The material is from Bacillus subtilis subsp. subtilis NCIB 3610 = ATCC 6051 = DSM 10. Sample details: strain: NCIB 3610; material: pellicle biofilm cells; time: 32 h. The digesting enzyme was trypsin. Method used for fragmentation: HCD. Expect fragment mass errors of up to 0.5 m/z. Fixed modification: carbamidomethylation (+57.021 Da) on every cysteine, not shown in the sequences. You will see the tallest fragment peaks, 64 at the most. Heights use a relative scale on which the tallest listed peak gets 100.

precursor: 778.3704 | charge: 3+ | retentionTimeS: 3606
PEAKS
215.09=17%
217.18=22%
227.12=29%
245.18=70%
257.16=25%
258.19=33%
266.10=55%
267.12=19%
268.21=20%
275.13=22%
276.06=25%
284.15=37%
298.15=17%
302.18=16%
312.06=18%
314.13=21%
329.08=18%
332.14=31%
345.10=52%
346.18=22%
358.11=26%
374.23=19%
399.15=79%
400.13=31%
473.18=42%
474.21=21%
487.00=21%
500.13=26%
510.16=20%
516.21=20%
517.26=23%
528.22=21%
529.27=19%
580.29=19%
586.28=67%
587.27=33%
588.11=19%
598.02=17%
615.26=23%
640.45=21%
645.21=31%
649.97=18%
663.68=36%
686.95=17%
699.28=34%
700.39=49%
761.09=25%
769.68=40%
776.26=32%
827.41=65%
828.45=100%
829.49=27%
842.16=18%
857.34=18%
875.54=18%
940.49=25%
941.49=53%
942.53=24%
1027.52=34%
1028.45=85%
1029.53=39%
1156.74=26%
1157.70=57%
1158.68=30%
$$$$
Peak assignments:
| m/z | ion |
|---|---|
| 257.16 | y2-H2O |
| 275.13 | y2 |
| 358.11 | b3 |
| 374.23 | y3 |
| 516.21 | y5 |
| 615.26 | b5-H2O |
| 645.21 | y6 |
| 663.68 | y12^2 |
| 761.09 | b6 |
| 776.26 | y7 |
| 857.34 | y8-H2O |
| 875.54 | y8 |
Rank 1: EDIFQQMDHNLSVMEAAVQK [0.99]
Monoisotopic mass: 2332.0828 Da | Intensity explained: 14% | Cleavages seen: 9 of 19 | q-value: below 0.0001 | Protein match: Probable L-serine dehydratase, alpha chain (sdaAA, O34607) | Species: Bacillus subtilis | Precursor neutral mass: 2332.089 Da | Order not fixed by the main ion series: E1-I3, F4-Q6, M7-D8, H9-S12, Q19-K20